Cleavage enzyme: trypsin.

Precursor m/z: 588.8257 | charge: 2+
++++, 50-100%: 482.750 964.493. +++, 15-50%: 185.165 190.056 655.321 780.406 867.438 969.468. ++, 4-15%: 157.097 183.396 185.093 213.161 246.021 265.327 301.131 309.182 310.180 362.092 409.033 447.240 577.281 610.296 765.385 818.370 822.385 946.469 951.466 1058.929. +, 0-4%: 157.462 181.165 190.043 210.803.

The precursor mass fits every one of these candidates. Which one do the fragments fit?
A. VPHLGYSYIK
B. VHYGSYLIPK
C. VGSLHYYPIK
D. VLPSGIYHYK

D. Totals of matched b and y ions: 0 for A, 0 for B, 1 for C and 8 for D.

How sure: 99%
Peak labels: 157.097 -> internal PS-CO, 185.093 -> internal PS, 185.165 -> a2, 213.161 -> b2, 301.131 -> internal YH, 310.180 -> y2, 447.240 -> y3, 482.750 -> y8²⁺, 577.281 -> internal IYHY, 610.296 -> y4, 655.321 -> internal PSGIYH, 780.406 -> y6, 867.438 -> y7, 964.493 -> y8